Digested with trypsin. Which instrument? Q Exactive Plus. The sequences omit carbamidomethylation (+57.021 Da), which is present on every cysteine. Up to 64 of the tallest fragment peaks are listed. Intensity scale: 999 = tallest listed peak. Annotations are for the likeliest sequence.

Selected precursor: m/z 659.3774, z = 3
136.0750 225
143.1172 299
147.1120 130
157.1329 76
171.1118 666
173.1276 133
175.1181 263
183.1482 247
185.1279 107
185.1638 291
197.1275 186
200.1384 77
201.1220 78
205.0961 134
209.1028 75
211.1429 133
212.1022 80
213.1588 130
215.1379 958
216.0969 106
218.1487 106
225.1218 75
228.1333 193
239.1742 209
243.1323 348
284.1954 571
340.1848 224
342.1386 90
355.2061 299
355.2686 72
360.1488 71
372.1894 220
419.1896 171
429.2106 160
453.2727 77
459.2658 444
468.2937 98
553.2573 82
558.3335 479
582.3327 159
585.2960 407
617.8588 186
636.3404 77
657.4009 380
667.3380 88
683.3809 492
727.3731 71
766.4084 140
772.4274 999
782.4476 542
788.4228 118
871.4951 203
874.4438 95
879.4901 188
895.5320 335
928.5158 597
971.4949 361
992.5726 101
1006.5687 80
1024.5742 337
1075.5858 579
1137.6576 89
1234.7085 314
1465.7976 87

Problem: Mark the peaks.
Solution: [(147.1120, "y1 +K"), (218.1487, "y2 +A"), (355.2061, "y3 +H"), (468.2937, "y4 +L"), (582.3327, "y5 +N"), (683.3809, "y6 +T"), (782.4476, "y7 +V"), (895.5320, "y8 +I"), (1024.5742, "y9 +E"), (1137.6576, "y10 +L"), (1234.7085, "y11 +P"), (617.8588, "y11²⁺"), (1465.7976, "y14 +SGS"), (171.1118, "b2 +VA"), (284.1954, "b3 +L"), (200.1384, "y2-H2O"), (201.1220, "y2-NH3"), (1006.5687, "y9-H2O"), (788.4228, "y15-H2O²⁺"), (143.1172, "a2"), (340.1848, "int PLE"), (360.1488, "int QSGS")]

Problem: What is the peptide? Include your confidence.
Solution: VALVQSGSPLEIVTNLHAK
Est. probability: 0.99

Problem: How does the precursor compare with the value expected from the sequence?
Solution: The mass error is +0.1 ppm, as the calculated m/z is 659.3774.

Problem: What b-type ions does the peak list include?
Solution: b2 and b3.

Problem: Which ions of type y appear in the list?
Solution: y1, y2, y3, y4, y5, y6, y7, y8, y9, y10, y11 and y14.

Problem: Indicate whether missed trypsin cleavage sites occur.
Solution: Missed sites: 0.